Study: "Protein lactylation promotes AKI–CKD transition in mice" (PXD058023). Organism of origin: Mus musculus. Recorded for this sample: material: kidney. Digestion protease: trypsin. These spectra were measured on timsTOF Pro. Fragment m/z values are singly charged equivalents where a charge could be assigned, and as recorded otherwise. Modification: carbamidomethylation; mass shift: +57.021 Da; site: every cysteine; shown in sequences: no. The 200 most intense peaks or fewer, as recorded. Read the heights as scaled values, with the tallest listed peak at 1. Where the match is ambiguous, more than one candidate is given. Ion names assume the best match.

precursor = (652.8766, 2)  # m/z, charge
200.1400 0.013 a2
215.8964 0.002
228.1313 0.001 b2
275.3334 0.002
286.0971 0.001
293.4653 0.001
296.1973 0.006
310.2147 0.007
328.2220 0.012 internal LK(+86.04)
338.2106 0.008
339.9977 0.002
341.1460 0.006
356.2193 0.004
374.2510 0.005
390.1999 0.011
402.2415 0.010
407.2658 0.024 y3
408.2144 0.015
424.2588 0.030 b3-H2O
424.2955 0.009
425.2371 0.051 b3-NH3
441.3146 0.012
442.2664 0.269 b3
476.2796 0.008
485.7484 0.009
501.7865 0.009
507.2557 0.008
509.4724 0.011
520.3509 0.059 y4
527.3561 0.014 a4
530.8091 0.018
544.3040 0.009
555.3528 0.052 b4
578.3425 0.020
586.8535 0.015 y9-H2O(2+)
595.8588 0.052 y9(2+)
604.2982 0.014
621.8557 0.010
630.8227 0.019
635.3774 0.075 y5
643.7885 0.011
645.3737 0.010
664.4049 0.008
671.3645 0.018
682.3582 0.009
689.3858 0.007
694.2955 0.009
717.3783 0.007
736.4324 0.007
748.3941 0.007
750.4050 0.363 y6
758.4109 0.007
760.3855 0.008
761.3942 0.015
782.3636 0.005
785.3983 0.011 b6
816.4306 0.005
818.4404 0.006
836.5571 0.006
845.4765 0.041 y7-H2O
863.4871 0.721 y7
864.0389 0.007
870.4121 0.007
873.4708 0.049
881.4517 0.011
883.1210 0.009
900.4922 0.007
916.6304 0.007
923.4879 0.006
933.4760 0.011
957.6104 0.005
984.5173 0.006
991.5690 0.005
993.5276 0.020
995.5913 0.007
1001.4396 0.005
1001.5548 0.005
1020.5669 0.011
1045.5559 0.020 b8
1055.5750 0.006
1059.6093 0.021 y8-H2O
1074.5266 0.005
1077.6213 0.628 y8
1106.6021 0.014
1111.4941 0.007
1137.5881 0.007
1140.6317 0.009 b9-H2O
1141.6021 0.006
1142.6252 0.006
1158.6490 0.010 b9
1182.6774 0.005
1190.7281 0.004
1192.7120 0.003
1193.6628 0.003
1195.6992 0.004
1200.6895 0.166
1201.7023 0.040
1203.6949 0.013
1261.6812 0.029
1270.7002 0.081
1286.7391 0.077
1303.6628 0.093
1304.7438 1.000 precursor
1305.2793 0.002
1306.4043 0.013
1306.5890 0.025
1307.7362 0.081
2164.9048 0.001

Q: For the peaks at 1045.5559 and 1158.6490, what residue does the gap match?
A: Between the peaks lies a gap of 113.0931, matching leucine or isoleucine (L/I), for which the residue mass is 113.0841.

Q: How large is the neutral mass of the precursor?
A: Applying (m/z − 1.00728) × 2 yields 1303.739 Da.

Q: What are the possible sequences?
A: NLK(+86.04)LDDLFLK
Certainty: fairly high
Next best: nothing close